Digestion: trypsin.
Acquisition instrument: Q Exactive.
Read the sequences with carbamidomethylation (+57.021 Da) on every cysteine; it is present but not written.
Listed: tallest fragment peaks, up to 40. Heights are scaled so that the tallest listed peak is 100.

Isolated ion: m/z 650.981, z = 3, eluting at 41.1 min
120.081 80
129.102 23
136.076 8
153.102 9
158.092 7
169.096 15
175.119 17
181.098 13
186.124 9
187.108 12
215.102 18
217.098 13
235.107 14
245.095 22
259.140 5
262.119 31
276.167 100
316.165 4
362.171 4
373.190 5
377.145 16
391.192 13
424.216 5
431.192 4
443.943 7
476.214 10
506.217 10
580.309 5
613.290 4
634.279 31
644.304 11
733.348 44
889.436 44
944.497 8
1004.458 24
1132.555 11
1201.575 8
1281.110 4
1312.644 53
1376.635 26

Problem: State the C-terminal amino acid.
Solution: Arginine, symbol R.

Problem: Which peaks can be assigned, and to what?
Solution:
- 175.119: y1
- 276.167: y2
- 391.192: y3
- 506.217: y4
- 634.279: y5
- 733.348: y6
- 889.436: y8
- 1004.458: y9
- 1132.555: y10
- 1376.635: y12
- 215.102: b2
- 362.171: b3
- 476.214: b4
- 158.092: y1-NH3
- 259.140: y2-NH3
- 1312.644: y12-CH4SO
- 187.108: a2
- 245.095: internal PM[Oxidation]
- 262.119: internal FN
- 373.190: internal PM[Oxidation]K
- 377.145: internal DFN
- 644.304: internal PM[Oxidation]KDGV
- 120.081: Imm-F

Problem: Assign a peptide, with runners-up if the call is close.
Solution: VDFNVPM[Oxidation]KDGVVQDDTR (confidence 99%)

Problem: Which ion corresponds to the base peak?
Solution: At m/z 276.167 the ion is y2, which denotes the last 2 residues (TR), charge 1+.